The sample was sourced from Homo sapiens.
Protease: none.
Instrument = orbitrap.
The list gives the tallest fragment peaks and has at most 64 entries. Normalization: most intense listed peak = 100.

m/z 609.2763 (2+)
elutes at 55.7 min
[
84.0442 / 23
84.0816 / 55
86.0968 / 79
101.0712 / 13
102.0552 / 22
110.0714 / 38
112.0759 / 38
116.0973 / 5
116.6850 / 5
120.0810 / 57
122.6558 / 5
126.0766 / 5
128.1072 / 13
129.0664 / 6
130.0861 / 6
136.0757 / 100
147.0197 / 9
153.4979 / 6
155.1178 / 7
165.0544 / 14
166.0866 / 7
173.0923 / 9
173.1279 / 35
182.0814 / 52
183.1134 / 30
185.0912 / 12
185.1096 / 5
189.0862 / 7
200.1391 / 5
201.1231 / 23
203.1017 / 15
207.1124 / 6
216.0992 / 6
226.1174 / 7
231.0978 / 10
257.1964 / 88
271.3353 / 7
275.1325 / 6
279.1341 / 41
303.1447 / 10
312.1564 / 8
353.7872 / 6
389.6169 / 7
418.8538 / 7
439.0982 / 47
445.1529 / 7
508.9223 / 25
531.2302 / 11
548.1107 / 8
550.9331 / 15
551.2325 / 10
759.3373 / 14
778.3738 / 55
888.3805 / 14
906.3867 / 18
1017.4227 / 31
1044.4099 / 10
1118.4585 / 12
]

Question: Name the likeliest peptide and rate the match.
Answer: VTEEDLNNHF [0.99]

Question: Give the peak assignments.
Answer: {"Imm-L/I": 86.0968, "Imm-F": 120.0810, "Imm-H": 110.0714, "a2": 173.1279, "y8": 1017.4227, "b2-H2O": 183.1134, "Imm-E-H2O": 84.0442, "b2": 201.1231, "Imm-E": 102.0552, "y6": 759.3373, "y7": 888.3805, "y4": 531.2302, "y2": 303.1447, "y9-NH3++": 551.2325, "b3-H2O": 312.1564, "y1": 166.0866}

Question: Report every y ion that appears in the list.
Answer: y1, y2, y4, y6, y7 and y8.

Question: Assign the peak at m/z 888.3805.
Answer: m/z 888.3805: y7, the last 7 residues (EDLNNHF), charge 1+.

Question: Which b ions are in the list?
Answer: b2.